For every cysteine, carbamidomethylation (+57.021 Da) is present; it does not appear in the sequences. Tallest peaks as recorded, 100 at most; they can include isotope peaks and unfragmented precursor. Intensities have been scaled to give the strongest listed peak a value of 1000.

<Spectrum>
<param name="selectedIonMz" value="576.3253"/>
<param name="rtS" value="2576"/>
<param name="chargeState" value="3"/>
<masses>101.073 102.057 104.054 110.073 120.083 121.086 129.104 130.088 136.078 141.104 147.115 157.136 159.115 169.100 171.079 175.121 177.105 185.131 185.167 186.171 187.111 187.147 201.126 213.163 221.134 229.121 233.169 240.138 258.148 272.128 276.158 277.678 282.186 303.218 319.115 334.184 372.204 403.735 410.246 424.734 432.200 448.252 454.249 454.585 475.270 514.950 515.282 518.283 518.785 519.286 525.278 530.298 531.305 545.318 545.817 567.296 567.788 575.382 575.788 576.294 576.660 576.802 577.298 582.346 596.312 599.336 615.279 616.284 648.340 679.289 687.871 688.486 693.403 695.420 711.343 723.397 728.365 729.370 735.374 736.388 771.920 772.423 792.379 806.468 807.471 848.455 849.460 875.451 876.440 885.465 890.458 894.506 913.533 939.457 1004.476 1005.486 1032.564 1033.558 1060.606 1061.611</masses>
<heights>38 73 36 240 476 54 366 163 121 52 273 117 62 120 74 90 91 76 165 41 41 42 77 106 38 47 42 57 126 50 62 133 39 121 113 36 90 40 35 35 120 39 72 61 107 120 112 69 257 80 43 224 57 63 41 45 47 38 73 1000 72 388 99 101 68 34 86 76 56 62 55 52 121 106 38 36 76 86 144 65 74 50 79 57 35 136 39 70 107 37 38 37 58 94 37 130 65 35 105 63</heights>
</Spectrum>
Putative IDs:
  IAPAIQDAVISTEDKR (good, 90%)
Modifications: none
Formula: C74H127N21O26
Error: +16.2 ppm
Measured neutral mass: 1725.954 Da
Matched peaks: 735.374 = y6, 848.455 = y7, 303.218 = y2, 514.950 = y14^3+, 157.136 = a2, 515.282 = y14^3+ isotope, 175.121 = y1, 185.131 = b2, 771.920 = y14^2+, 102.057 = imm. E, 648.340 = y5, 687.871 = y12^2+, 772.423 = y14^2+ isotope, 567.296 = y10^2+, 849.460 = y7 isotope, 282.186 = b3, 101.073 = imm. Q, 723.397 = y13^2+, 424.734 = y7^2+
Likely interfering peptide: TRNPIIFAFHPSAQK, 3+, precursor 576.33. Ions: 147.115 = y1, 372.204 = b3, 530.298 = y5, 582.346 = b5, 885.465 = y8, 913.533 = b8, 1060.606 = b9

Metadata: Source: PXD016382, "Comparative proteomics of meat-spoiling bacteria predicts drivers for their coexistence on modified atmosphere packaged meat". Recorded for this sample: material: bacterial cells; medium: meat simulation medium; time: exponential growth phase. Protease: trypsin. For these measurements the instrument was Q Exactive HF-X and fragmentation was done by HCD.